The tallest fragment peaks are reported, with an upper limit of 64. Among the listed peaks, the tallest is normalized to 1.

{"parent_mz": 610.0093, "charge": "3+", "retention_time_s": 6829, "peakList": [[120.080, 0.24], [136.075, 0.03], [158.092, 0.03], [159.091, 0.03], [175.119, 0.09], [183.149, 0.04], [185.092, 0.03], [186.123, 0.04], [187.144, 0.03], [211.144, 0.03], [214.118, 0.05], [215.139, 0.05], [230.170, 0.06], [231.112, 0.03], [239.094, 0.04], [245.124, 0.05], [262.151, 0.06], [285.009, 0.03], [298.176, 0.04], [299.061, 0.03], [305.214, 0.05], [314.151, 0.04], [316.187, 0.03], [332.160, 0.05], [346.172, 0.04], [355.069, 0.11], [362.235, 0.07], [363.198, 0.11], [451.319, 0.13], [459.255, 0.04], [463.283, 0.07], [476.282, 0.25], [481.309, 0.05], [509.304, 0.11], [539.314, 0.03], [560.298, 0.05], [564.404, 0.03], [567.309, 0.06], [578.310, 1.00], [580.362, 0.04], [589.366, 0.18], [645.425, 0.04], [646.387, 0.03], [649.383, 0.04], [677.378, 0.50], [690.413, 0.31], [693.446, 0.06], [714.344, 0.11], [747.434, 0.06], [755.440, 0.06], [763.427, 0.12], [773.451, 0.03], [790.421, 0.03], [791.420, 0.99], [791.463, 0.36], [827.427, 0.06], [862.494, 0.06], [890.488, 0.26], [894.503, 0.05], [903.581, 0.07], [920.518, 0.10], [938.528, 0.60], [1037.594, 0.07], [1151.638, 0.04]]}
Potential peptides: {"[+304.2071]-GTDVNVFTTILTSR": 0.99}
Theoretical neutral mass: 1827.0063 Da
Mass error: -0.1 ppm
Explained intensity: 79%
Cleavages seen: 13 of 13
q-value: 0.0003
Source protein: Annexin A1 (Anxa1, P10107)
Species: Mus musculus
Neutral mass: 1827.006 Da
Fragment assignments:
imm. F 120.080
y1-17 158.092
y1 175.119
VN-28 internal 186.123
TI-28 internal 187.144
VN internal 214.118
TI internal 215.139
y2-17 245.124
y2 262.151
TTI-18 internal 298.176
intact tag 305.214
TTI internal 316.187
y3-17 346.172
b1 362.235
y3 363.198
y4-17 459.255
b2 463.283
y4 476.282
b3-18 560.298
b3 578.310
y5 589.366
a4 649.383
b4 677.378
y6 690.413
a5 763.427
y7-18 773.451
b5 791.420
y7 791.463
a6 862.494
b6 890.488
y8-18 920.518
y8 938.528
y9 1037.594
y10 1151.638

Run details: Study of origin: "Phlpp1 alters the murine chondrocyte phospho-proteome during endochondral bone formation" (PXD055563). The sample under study is from Mus musculus. The peptides come from proteins digested with trypsin. Mass spectrometer: Orbitrap Fusion Lumos.